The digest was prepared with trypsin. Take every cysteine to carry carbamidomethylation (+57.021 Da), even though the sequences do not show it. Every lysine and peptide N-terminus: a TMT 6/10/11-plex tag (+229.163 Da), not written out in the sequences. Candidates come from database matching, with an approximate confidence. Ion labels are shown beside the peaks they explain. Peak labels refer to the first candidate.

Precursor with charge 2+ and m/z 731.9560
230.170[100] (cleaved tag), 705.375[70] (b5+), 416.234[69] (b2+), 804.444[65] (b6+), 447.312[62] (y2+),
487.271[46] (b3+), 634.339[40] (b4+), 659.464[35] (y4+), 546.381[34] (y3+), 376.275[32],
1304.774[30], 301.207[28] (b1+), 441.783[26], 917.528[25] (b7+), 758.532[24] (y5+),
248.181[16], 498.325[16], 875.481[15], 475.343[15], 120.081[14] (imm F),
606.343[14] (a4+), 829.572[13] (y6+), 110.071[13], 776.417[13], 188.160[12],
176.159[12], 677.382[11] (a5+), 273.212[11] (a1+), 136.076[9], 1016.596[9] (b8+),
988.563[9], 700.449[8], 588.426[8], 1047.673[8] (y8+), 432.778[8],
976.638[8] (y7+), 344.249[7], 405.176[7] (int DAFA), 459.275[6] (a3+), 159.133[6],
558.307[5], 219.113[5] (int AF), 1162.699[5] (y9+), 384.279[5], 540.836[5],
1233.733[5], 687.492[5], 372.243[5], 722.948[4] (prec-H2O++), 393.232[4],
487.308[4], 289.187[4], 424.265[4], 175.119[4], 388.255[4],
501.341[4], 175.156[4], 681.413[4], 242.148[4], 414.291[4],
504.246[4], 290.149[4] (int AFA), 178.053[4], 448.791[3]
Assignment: ADAFAVIVKA
Assignment confidence: 0.99
Competing matches: none close
Modified residues: only the fixed ones
Molecular formula: C63[13C]8H117N13[15N]2O17
Mass error: +0.9 ppm
Share of listed intensity explained: 68%
Backbone bonds with an ion: 8 of 9
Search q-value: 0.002
Precursor neutral mass: 1461.897 Da
Order taken from the database: K9-A10